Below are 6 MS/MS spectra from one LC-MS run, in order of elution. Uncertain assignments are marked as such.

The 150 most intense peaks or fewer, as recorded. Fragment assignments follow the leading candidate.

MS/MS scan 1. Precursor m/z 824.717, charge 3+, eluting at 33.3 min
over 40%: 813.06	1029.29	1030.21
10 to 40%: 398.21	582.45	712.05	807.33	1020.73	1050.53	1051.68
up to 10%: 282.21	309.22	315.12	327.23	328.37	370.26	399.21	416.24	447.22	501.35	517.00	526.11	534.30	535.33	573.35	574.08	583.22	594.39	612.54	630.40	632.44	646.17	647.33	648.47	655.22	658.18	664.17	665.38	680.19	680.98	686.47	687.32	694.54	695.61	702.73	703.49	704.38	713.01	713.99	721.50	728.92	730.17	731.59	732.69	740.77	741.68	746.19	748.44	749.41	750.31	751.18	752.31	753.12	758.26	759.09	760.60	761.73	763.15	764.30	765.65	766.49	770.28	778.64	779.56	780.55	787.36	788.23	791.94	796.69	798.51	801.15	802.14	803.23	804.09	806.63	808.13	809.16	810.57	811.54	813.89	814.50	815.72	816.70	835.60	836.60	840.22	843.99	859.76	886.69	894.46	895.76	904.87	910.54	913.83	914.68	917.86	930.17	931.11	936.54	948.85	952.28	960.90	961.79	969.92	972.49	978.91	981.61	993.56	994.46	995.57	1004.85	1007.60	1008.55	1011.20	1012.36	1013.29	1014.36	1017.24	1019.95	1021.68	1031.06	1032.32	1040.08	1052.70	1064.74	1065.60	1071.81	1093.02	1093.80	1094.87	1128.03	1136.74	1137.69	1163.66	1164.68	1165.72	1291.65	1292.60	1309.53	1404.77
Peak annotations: 1029.29 [y20 2+] | 1050.53 [y11] | 582.45 [y12 2+] | 1051.68 [y11 M+1] | 712.05 [b14 2+] | 398.21 [b5-H2O] | 1136.74 [y23 2+] | 758.26 [y23 3+] | 647.33 [y6] | 534.30 [y5] | 416.24 [b5] | 748.44 [y7] | 788.23 [b9] | 993.56 [y10] | 447.22 [y4] | 535.33 [y5 M+1] | 749.41 [y7 M+1] | 936.54 [y9] | 994.46 [y10 M+1] | 399.21 [b5-H2O M+1] | 648.47 [y6 M+1]
Best candidate: EASGAPTSSKDN[Deamidated]YLGGTSTISDNAK [85%]
Intensity explained: 31%

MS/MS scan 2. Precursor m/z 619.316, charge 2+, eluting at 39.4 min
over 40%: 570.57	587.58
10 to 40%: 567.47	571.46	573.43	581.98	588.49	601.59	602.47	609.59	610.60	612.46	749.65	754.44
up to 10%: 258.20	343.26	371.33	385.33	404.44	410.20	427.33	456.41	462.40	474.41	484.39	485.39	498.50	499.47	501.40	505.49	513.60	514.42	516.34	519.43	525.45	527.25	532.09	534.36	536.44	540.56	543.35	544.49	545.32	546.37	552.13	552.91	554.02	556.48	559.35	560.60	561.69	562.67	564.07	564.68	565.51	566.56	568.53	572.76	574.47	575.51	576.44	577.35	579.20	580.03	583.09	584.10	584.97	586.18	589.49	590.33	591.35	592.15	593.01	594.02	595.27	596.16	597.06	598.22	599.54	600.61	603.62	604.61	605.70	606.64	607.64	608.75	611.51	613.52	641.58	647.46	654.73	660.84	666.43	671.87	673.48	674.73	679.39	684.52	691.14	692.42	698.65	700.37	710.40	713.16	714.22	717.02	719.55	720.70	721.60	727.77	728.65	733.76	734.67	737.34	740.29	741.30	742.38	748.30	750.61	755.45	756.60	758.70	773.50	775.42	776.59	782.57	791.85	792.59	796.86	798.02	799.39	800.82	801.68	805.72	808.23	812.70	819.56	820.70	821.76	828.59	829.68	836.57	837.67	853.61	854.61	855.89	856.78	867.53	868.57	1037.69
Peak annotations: 610.60 [prec-H2O 2+] | 754.44 [b6] | 609.59 [b5-NH3] | 612.46 [y5] | 755.45 [b6 M+1] | 484.39 [y4] | 613.52 [y5 M+1] | 485.39 [y4 M+1] | 498.50 [b4]
Best candidate: LKQQQQESAR plus a sodium ion in place of a proton (+21.982 Da), site not determined [40%]

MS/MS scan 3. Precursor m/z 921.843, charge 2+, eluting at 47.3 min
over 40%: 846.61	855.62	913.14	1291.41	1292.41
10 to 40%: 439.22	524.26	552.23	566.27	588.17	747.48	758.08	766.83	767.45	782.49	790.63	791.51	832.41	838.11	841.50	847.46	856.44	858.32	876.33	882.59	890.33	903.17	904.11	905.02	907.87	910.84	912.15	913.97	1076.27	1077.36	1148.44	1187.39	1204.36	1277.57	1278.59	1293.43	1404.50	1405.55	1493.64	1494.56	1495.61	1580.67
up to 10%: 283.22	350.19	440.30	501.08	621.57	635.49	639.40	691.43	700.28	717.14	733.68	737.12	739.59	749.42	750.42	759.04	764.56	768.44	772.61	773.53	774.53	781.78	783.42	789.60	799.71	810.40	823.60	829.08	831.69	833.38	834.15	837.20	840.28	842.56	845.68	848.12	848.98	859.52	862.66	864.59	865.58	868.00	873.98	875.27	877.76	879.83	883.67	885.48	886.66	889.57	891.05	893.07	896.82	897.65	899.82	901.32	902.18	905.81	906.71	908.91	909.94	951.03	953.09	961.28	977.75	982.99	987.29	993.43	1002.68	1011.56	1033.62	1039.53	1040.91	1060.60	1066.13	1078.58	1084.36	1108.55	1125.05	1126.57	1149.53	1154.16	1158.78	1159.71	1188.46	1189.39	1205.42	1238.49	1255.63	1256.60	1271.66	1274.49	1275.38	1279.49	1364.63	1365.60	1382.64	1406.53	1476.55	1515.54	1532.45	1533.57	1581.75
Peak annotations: 1291.41 [y11] | 913.14 [prec-H2O 2+] | 1292.41 [y11 M+1] | 439.22 [b3] | 1493.64 [b12] | 1404.50 [y12] | 767.45 [b6] | 832.41 [y7] | 1494.56 [b12 M+1] | 552.23 [b4] | 1076.27 [y9] | 1204.36 [y10] | 588.17 [y5] | 1405.55 [y12 M+1] | 882.59 [b7] | 1077.36 [y9 M+1] | 524.26 [a4] | 1187.39 [y10-NH3] | 1580.67 [b13] | 833.38 [y7 M+1] | 1011.56 [b8] | 1532.45 [y13] | 1188.46 [y10-NH3 M+1] | 1205.42 [y10 M+1] | 717.14 [y6] | 750.42 [b6-NH3] | 1533.57 [y13 M+1] | 1255.63 [b10] | 639.40 [b5] | 768.44 [b6 M+1] | 350.19 [y3] | 1126.57 [b9] | 961.28 [y8] | 749.42 [b6-H2O] | 283.22 [a2] | 1238.49 [b10-NH3] | 993.43 [b8-H2O] | 883.67 [b7 M+1] | 1515.54 [y13-NH3] | 1274.49 [y11-NH3] | 1108.55 [b9-H2O] | 440.30 [b3 M+1] | 1275.38 [y11-NH3 M+1] | 501.08 [y4] | 1581.75 [b13 M+1] | 1476.55 [b12-NH3]
Best candidate: YFQISQDEDESESED with a sodium ion in place of a proton (+21.982 Da); the site is not settled [90%]

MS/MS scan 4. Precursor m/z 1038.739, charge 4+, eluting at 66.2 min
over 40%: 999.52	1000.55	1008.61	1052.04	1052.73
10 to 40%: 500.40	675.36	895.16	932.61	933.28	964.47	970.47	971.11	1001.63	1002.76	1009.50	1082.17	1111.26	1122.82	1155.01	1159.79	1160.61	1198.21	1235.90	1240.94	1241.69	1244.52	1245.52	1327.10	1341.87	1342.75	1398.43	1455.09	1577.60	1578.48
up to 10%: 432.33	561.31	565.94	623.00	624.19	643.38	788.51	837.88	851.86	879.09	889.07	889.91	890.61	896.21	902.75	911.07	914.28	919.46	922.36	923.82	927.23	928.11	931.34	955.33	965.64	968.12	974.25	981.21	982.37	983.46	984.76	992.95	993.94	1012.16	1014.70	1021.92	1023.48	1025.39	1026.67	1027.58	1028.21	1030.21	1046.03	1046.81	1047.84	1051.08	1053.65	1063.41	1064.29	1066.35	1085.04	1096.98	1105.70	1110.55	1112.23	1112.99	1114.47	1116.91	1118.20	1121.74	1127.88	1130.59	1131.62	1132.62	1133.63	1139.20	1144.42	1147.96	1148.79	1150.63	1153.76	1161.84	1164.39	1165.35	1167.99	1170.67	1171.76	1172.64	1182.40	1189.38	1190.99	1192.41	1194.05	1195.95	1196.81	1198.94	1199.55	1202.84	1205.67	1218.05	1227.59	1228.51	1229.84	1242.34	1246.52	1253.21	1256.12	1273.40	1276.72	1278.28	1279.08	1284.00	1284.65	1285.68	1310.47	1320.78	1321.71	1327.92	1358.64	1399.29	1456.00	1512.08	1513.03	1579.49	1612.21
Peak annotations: 999.52 [y8] | 1008.61 [b26 3+] | 1000.55 [y8 M+1] | 1052.04 [b27 3+] | 1198.21 [b31 3+] | 1244.52 [y10] | 932.61 [b24 3+] | 970.47 [b25 3+] | 1577.60 [b27 2+] | 1245.52 [y10 M+1] | 1398.43 [b24 2+] | 500.40 [y8 2+] | 1455.09 [b25 2+] | 675.36 [y5] | 1240.94 [y20 2+ or b32 3+] | 1341.87 [b23 2+] | 1130.59 [y9] | 561.31 [y4] | 643.38 [b6] | 1131.62 [y9 M+1] | 788.51 [y6] | 432.33 [y3]
Best candidate: LNESQAPKADNNFNKEQQN[Deamidated]AFYEILNMPNLNEEQR [20%]; or LNESQAPKADNN[Deamidated]FNKEQQNAFYEILNMPNLNEEQR [20%]; or LNESQAPKADN[Deamidated]NFNKEQQNAFYEILNMPNLNEEQR [20%]; or LNESQAPKADNNFN[Deamidated]KEQQNAFYEILNMPNLNEEQR [15%]
Too few site-determining ions to place the modification firmly.

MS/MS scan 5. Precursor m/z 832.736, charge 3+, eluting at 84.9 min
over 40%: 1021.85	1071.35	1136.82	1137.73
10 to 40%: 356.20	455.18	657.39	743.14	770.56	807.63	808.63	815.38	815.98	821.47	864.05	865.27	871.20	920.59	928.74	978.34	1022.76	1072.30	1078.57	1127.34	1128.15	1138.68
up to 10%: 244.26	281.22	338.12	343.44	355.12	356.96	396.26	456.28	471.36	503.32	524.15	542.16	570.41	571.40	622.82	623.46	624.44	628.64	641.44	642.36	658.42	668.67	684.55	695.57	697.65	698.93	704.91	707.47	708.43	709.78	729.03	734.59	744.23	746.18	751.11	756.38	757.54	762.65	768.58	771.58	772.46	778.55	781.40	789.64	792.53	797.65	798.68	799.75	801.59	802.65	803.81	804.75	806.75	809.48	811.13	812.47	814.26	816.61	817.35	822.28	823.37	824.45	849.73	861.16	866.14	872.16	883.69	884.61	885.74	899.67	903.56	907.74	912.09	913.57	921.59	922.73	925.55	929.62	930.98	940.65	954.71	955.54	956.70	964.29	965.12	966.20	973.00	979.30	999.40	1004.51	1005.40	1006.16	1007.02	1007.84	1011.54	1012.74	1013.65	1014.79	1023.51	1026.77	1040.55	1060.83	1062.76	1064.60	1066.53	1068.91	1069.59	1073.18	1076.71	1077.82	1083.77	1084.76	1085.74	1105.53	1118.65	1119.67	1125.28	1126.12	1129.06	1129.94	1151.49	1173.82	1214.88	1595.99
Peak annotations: none
Best candidate: unidentified

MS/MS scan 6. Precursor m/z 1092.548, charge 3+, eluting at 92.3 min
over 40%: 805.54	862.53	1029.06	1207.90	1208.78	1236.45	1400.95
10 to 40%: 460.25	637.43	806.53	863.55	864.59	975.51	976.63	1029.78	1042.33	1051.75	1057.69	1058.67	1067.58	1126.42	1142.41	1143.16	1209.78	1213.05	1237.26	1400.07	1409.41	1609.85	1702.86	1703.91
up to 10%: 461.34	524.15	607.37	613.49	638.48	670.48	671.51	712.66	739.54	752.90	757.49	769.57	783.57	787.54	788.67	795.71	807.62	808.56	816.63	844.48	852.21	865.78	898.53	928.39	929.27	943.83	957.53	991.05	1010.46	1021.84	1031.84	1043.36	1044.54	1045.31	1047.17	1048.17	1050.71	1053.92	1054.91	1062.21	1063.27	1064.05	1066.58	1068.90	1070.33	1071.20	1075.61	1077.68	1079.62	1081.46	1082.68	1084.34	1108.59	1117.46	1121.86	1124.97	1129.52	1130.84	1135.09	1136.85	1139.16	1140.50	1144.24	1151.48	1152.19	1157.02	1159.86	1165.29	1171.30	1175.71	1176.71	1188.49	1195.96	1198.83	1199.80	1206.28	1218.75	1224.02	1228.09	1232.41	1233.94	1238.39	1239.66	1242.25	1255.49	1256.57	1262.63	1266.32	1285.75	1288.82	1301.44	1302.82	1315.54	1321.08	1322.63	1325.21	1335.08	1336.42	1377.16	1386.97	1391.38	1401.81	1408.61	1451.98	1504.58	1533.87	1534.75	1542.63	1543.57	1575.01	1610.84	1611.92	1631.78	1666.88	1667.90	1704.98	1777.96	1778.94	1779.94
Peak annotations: 1207.90 [b24 2+] | 862.53 [y9] | 805.54 [b8 or y8] | 1236.45 [b25 2+] | 1400.07 [b28-H2O 2+] | 863.55 [y9 M+1] | 1142.41 [b23-H2O 2+] | 460.25 [y5] | 637.43 [b6] | 1702.86 [b17] | 1703.91 [b17 M+1] | 975.51 [y10] | 1042.33 [b21-H2O 2+] | 976.63 [y10 M+1] | 1198.83 [b24-H2O 2+] | 957.53 [y10-H2O] | 638.48 [b6 M+1] | 461.34 [y5 M+1] | 1175.71 [y12] | 607.37 [y6] | 1288.82 [y13] | 844.48 [y9-H2O] | 1631.78 [b16]
Best candidate: GLPQQLPAPPDEDDSAAPSTLSLLGPTFPGLSS [90%]
Intensity explained: 38%

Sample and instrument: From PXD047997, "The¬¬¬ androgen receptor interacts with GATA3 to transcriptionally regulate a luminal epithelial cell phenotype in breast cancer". The analysed material came from Homo sapiens. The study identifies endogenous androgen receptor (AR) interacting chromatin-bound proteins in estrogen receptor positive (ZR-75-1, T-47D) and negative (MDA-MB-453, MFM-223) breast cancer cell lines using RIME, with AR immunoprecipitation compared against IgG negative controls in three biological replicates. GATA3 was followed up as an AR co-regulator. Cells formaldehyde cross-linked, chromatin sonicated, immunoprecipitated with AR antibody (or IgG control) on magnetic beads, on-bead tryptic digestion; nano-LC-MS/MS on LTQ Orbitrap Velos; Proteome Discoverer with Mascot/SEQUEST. Recorded for this sample: material: breast cancer cell line chromatin; extract: chromatin immunoprecipitation (RIME). The enzyme used for digestion was trypsin. MS2 spectra: CID, acquired on LTQ Orbitrap Velos. MS2 resolution: low (0.5 m/z tolerance).